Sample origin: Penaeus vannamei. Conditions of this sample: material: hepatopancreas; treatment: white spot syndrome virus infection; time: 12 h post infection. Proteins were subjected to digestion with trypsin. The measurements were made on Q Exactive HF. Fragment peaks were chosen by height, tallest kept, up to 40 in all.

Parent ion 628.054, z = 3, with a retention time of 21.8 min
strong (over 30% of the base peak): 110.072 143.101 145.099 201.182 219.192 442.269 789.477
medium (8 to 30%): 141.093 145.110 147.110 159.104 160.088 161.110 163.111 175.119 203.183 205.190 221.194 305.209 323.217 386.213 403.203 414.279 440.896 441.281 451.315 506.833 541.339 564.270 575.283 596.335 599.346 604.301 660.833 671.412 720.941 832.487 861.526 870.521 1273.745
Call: (+304.21)-HVLTDK(+304.21)EK(+304.21)
Probability: 98%
Competing matches: none found
Formula: C63[13C]21H144N21[15N]3O23 | Calculated mass: 1881.1452 Da | Matched intensity: 24% | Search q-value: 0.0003 | From protein: pyridoxal 5'-phosphate synthase (C7M84_014946, A0A3R7PCX9) | Protein's organism: Penaeus vannamei | Residues whose order the peaks leave open: L3-D5, K6-E7
Annotation: 451.315 y1, 506.833 y3(2+), 671.412 y6(2+), 720.941 y7(2+), 442.269 b1, 541.339 b2, 414.279 a1, 110.072 Imm-H, 305.209 cleaved tag